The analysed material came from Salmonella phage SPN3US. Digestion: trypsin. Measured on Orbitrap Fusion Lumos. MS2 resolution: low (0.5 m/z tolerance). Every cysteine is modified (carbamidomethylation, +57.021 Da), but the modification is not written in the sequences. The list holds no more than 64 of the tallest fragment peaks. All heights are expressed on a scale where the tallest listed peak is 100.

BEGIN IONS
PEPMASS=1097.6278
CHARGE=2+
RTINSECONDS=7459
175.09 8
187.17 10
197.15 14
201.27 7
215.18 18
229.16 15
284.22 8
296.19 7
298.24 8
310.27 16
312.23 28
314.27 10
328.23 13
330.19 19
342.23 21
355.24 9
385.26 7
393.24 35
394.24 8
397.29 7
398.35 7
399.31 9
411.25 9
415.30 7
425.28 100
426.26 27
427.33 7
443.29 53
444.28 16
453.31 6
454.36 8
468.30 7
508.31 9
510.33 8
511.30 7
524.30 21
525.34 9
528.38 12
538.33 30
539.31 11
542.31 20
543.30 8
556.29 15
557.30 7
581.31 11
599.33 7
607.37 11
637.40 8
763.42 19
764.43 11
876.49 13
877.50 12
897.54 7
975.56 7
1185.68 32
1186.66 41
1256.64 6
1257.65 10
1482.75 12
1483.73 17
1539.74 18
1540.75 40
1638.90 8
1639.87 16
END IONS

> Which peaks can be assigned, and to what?
b(4)-H2O (425.28) | b(4) (443.29) | y(3) (393.24) | y(11) (1185.68) | b(5)-H2O (538.33) | b(4)-H2O 13C (426.26) | b(3) (342.23) | y(7) (763.42) | y(15) (1539.74) | b(4) 13C (444.28) | b(2) (229.16) | b(5) (556.29) | y(8) (876.49) | a(5) (528.38) | y(14) (1482.75) | b(5)-H2O 13C (539.31) | y(7) 13C (764.43) | y(5) (607.37) | a(3) (314.27) | y(4) (508.31) | y(3) 13C (394.24) | y(16) (1638.90) | b(6)-H2O (637.40) | y(1) (175.09) | y(9) (975.56) | a(2) (201.27) | a(4) (415.30) | y(12) (1256.64)

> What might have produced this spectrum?
IDLTIVGPEAPLVIGVVDAFR (99%)

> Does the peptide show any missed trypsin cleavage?
No, none.